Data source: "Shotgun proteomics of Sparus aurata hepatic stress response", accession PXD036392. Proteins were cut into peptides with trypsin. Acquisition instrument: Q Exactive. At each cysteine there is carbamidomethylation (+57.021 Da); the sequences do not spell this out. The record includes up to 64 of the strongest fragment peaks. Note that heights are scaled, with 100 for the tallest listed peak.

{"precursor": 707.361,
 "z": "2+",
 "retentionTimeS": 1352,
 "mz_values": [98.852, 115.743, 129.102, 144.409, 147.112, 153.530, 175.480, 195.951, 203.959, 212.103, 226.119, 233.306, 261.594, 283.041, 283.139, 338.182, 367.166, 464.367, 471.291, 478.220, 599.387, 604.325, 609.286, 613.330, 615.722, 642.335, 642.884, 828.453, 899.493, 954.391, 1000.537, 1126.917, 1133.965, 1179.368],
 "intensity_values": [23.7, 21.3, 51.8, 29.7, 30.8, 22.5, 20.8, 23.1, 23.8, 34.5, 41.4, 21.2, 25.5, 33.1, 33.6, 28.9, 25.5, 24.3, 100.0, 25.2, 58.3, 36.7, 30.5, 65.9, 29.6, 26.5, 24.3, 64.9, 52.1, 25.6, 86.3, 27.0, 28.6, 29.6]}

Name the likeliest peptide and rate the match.
  MGPGATAGGDKPNLK [almost certain, 99%]

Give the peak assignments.
y1-H2O+ = 129.102; y1+ = 147.112; internal PN = 212.103; internal PGA = 226.119; internal GPGA = 283.139; y4+ = 471.291; y5+ = 599.387; y13-H2O++ = 604.325; y13++ = 613.330; y8+ = 828.453; y9+ = 899.493; y10+ = 1000.537

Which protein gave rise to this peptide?
Ras-related protein Rab-1A-like (rab1ba, A0A671XS07), residues 231 to 245.